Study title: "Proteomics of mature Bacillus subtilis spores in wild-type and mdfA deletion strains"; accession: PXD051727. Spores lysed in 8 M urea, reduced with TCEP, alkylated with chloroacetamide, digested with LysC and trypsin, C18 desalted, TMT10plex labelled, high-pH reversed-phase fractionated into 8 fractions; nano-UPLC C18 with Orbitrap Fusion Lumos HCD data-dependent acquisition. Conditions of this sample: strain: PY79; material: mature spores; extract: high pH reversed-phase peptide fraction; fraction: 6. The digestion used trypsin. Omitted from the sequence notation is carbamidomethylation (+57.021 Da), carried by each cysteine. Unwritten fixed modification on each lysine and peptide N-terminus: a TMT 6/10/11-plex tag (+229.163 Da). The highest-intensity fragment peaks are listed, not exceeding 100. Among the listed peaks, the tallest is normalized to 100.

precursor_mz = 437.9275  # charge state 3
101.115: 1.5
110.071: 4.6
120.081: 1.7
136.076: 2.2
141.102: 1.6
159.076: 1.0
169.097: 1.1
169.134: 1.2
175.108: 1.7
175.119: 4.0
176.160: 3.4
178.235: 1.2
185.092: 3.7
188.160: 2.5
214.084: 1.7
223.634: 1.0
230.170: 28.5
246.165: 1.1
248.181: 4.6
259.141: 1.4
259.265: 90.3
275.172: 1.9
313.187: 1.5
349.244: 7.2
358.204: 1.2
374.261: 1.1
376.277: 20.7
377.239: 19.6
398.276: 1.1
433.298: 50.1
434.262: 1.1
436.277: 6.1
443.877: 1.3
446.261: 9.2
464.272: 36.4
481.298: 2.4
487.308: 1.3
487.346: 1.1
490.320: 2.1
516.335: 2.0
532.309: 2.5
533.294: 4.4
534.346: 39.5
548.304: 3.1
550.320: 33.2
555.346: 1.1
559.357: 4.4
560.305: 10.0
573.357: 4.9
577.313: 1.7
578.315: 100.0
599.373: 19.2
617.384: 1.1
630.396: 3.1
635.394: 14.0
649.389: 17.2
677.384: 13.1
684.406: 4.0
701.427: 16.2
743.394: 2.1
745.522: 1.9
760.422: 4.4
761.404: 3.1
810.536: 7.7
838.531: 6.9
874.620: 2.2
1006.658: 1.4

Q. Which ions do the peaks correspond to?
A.
- y1 +K, 376.277
- y2 +G, 433.298
- y3 +T, 534.346
- y4 +T, 635.394
- b1 +F, 377.239
- b2 +S, 464.272
- b3 +N, 578.315
- b4 +V, 677.384
- y3-H2O, 516.335
- y4-H2O, 617.384
- b2-H2O, 446.261
- b3-H2O, 560.305
- b5-H2O, 760.422
- b5-NH3, 761.404
- a1, 349.244
- a2, 436.277
- a3, 550.320
- a4, 649.389
- internal TG, 159.076
- imm. F, 120.081
- cleaved tag, 230.170

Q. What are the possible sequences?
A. {"FSNVTTGK": 0.99}